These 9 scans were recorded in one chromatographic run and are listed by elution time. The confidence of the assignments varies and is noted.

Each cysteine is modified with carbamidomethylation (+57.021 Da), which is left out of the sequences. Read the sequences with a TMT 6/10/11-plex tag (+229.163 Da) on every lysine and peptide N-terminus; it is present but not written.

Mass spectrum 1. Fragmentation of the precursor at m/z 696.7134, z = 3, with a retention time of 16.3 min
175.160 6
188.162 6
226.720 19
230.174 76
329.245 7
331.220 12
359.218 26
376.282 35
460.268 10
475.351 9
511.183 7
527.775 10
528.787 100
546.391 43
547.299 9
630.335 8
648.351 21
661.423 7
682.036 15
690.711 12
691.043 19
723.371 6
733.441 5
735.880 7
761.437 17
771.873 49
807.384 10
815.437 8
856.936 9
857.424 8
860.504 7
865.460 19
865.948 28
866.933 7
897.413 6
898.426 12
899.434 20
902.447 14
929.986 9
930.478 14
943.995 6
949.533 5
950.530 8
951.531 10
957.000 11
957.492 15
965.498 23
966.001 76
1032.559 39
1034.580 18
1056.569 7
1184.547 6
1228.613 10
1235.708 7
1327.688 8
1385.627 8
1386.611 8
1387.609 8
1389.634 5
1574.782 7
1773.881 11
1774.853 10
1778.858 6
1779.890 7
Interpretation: unassigned

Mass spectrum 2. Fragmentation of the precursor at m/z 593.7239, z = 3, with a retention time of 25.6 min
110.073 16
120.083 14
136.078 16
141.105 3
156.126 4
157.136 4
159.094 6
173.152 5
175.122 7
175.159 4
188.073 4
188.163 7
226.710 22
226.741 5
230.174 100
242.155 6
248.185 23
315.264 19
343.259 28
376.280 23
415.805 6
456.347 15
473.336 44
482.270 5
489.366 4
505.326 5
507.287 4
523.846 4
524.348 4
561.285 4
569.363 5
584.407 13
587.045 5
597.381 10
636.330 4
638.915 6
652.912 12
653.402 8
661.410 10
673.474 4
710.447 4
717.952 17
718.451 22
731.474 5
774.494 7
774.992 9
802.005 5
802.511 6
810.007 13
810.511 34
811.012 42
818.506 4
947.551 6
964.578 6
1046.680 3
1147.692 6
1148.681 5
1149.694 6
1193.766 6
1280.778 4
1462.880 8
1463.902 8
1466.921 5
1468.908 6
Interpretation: IIQFSEKPK at M+2 [high, 99%]
Matched peaks:
- imm. F, 120.083
- intact tag, 230.174
- a1, 315.264
- b1, 343.259
- y1, 376.280
- y3^2+, 415.805
- b2, 456.347
- y2, 473.336
- y5^2+, 523.846
- y5^2+ iso1, 524.348
- b3, 584.407
- p-18^3+, 587.045
- y6^2+, 597.381
- b7^2+, 652.912
- y7^2+, 661.410
- y8^2+, 717.952
- y8^2+ iso1, 718.451
- b4, 731.474
- b5, 818.506
- b6, 947.551
- y5, 1046.680
- y6, 1193.766

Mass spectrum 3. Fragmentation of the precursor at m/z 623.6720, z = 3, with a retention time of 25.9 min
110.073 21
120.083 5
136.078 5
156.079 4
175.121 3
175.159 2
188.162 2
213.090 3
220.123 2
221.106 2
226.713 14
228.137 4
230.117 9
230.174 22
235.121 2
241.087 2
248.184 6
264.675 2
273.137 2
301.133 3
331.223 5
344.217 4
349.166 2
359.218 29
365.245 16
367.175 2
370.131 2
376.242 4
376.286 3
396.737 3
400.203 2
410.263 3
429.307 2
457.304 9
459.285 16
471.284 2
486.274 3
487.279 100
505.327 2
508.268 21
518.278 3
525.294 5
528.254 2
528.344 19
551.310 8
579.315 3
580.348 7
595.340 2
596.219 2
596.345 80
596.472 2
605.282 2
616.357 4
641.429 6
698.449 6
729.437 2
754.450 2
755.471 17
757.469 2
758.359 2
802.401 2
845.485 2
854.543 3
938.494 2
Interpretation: NIAIGGVQEEVYHPN [high, 99%]
Precursor mass error: +16.6 ppm
Matched peaks:
- imm. H, 110.073
- imm. Y, 136.078
- y2-17, 213.090
- internal IGG, 228.137
- y2, 230.117
- intact tag, 230.174
- b1, 344.217
- y3-18, 349.166
- y3, 367.175
- internal VYH, 400.203
- a2, 429.307
- b2, 457.304
- b3, 528.344
- b4, 641.429
- b5, 698.449
- b6, 755.471
- y6, 758.359
- b7, 854.543

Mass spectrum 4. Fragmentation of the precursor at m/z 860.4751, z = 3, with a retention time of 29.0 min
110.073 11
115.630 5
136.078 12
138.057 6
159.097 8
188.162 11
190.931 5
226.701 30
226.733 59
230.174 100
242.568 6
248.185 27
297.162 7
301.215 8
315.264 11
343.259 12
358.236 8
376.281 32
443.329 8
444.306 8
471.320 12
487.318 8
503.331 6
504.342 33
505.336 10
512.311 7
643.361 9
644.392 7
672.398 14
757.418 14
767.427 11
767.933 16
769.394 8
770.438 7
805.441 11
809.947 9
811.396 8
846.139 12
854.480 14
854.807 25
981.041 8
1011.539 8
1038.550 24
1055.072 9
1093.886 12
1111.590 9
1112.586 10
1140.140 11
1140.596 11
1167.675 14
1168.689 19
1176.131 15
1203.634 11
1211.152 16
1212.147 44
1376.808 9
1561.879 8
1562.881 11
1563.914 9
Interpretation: AGISNLTGVQGAVNIQGEDQK + a sodium ion in place of a proton (+21.982 Da) (site open) [low, 40%]
Matched peaks:
- intact tag, 230.174
- b1, 301.215
- b2, 358.236
- y1, 376.281
- a3, 443.329
- b3, 471.320
- y2-17, 487.318
- y2, 504.342
- b5, 672.398
- y12^2+, 769.394
- y13-18^2+, 809.947
- p-18^3+, 854.480
- p-17^3+, 854.807
- y17^2+, 1011.539
- y18^2+, 1055.072
- y19^2+, 1111.590

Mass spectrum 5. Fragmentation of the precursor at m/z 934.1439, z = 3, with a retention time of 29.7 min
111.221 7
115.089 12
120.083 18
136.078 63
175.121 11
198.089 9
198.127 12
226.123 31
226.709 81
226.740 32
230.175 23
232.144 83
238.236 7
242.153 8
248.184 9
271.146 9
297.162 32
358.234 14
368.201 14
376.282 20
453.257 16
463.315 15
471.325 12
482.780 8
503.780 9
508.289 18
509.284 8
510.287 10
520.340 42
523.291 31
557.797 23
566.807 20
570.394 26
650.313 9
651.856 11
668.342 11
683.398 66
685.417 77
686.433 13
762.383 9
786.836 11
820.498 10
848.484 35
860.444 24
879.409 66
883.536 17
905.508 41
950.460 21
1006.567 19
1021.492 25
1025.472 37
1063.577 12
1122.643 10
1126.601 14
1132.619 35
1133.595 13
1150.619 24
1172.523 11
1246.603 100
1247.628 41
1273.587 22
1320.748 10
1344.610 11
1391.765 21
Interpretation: QLVDYGTGSLGAYPQAAPTNYGN[+0.9840]GR [high, 98%]
Precursor mass error: +15.4 ppm
Matched peaks:
- imm. Y, 136.078
- y1, 175.121
- internal PQ-28, 198.127
- internal PQ, 226.123
- intact tag, 230.175
- y2, 232.144
- internal LGA, 242.153
- internal QAA, 271.146
- internal PQA, 297.162
- b1, 358.234
- internal PQAA, 368.201
- b2, 471.325
- b3, 570.394
- b4, 685.417
- a5, 820.498
- b5, 848.484
- y17-18^2+, 860.444
- y8, 879.409
- b6, 905.508
- y9, 950.460
- b7, 1006.567
- y10, 1021.492
- b8, 1063.577
- b9-18, 1132.619
- b9-17, 1133.595
- b9, 1150.619
- y12, 1246.603
- b11, 1320.748
- b12, 1391.765

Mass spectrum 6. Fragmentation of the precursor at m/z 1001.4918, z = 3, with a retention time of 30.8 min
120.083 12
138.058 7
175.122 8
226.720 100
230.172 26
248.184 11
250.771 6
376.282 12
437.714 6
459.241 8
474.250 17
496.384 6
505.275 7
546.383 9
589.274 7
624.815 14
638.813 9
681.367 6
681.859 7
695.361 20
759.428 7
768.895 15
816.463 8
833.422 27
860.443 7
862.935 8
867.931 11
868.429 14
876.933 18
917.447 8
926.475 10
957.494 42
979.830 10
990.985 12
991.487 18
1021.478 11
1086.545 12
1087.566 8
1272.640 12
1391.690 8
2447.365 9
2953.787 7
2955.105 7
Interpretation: EDDREAPSFLFESVEPGSQM[+15.9949]SSVGR at M+1 [fairly high, 95%]
Matched peaks:
- imm. F, 120.083
- y1, 175.122
- intact tag, 230.172
- b5^2+, 437.714
- b2, 474.250
- y5, 505.275
- b3, 589.274
- b9^2+, 638.813
- b10^2+, 695.361
- b11^2+, 768.895
- b12^2+, 833.422
- y9-64, 860.443
- b13-18^2+, 867.931
- b13-17^2+, 868.429
- b13^2+, 876.933
- b14-18^2+, 917.447
- b14^2+, 926.475
- y10-64, 957.494
- p-64^3+, 979.830
- b15^2+, 990.985
- b15^2+ iso1, 991.487
- y10, 1021.478
- y11-64, 1086.545
- y11-64 iso1, 1087.566
- y13-64, 1272.640

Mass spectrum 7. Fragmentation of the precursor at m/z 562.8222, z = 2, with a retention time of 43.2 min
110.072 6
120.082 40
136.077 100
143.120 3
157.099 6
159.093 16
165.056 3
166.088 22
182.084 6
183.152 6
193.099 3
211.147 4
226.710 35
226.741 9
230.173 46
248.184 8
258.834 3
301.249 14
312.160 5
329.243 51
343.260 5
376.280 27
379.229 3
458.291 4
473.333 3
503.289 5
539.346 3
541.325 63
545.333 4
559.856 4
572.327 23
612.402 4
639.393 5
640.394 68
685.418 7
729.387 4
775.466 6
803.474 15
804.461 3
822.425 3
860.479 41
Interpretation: VPDVYGVF [high, 99%]
Precursor mass error: +16.2 ppm
Matched peaks:
- imm. F, 120.082
- imm. Y, 136.077
- internal GV, 157.099
- y1, 166.088
- intact tag, 230.173
- a1, 301.249
- internal PDV, 312.160
- b1, 329.243
- b3, 541.325
- a4, 612.402
- b4, 640.394
- b6, 860.479

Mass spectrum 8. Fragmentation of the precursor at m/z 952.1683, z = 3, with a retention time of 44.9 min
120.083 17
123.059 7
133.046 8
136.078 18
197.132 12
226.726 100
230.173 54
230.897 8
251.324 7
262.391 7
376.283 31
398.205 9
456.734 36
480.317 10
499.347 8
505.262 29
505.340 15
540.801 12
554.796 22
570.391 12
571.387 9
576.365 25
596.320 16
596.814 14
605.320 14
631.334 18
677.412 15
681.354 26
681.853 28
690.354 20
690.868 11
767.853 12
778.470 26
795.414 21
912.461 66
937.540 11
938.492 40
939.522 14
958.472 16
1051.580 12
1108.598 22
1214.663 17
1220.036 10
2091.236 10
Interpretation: LHADMDPVTSTIEYLCTTAEK at M+1 [high, 99%]
Matched peaks:
- imm. C(cam), 133.046
- imm. Y, 136.078
- internal PV, 197.132
- intact tag, 230.173
- y1, 376.283
- b6^2+, 456.734
- b2, 480.317
- b7^2+, 505.262
- b8^2+, 554.796
- y3, 576.365
- b9-18^2+, 596.320
- b9-18^2+ iso1, 596.814
- b9^2+, 605.320
- y4, 677.412
- b11-18^2+, 690.354
- y5, 778.470
- b6, 912.461
- y6, 938.492
- y7, 1051.580
- b8, 1108.598
- y8, 1214.663

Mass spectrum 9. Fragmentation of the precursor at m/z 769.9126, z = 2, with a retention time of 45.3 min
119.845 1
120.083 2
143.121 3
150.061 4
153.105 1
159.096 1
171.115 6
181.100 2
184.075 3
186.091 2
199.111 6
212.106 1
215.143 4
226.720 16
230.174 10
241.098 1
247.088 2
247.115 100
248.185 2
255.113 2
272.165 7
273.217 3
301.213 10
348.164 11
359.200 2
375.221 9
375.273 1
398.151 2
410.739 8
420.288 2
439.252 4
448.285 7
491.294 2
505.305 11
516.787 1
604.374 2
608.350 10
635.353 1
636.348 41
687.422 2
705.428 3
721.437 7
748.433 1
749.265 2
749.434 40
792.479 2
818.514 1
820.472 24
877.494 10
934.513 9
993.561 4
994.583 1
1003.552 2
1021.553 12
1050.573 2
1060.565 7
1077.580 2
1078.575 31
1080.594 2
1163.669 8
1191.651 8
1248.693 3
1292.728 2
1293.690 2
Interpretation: AFGMLAGGSGITPM [high, 99%]
Precursor mass error: +17.6 ppm
Matched peaks:
- imm. F, 120.083
- internal GI-28, 143.121
- y1, 150.061
- internal GI, 171.115
- internal TP-18, 181.100
- internal AGG, 186.091
- internal TP, 199.111
- internal IT, 215.143
- intact tag, 230.174
- y2, 247.115
- internal GIT, 272.165
- a1, 273.217
- b1, 301.213
- y3, 348.164
- internal SGIT, 359.200
- a2, 420.288
- b2, 448.285
- b3, 505.305
- a4, 608.350
- b4, 636.348
- a5, 721.437
- b5, 749.434
- a6, 792.479
- b6, 820.472
- b7, 877.494
- b8, 934.513
- a9, 993.561
- b9-18, 1003.552
- b9, 1021.553
- a10, 1050.573
- b10-18, 1060.565
- b10, 1078.575
- a11, 1163.669
- b11, 1191.651

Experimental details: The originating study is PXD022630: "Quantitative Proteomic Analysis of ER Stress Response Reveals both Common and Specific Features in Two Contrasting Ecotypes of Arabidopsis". Source organism: Arabidopsis thaliana. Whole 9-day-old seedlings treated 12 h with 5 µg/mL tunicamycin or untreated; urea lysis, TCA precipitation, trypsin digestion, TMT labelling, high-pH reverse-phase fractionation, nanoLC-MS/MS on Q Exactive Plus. Sample details: material: whole seedlings. The digest was prepared with trypsin. Ion dissociation was performed by HCD.